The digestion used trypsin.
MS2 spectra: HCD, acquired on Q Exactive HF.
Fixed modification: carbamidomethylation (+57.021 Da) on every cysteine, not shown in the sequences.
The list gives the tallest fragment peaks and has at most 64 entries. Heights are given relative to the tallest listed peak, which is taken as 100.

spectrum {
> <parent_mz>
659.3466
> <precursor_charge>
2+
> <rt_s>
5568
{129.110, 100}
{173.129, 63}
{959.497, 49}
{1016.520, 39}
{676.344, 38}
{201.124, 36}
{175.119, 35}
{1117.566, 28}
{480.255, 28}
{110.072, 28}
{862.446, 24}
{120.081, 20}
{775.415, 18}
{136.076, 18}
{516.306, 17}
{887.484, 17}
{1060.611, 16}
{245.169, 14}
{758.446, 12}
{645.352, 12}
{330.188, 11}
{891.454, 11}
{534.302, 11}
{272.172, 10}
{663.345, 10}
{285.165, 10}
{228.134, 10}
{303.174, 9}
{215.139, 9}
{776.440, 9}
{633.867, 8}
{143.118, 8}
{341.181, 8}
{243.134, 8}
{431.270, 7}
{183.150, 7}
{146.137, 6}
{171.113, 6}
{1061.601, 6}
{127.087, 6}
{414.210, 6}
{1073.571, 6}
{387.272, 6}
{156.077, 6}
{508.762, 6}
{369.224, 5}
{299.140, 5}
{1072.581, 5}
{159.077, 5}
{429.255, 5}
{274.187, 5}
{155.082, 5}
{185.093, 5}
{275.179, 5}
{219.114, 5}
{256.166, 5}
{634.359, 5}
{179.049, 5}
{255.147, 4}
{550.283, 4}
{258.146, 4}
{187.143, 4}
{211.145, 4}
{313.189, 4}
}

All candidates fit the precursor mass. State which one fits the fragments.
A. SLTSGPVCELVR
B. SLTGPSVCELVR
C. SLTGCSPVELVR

B, sequence SLTGPSVCELVR.

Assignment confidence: 99%
Explained peaks:
  175.119 y1
  274.187 y2
  387.272 y3
  676.344 y5
  775.415 y6
  862.446 y7
  959.497 y8
  480.255 y8++
  1016.520 y9
  508.762 y9++
  1117.566 y10
  201.124 b2
  550.283 y10-H2O++
  341.181 b4-H2O
  173.129 a2
  127.087 internal-GP-CO
  155.082 internal-GP
  159.077 internal-TG
  185.093 internal-PS
  187.143 internal-LT-CO
  215.139 internal-LT
  243.134 internal-EL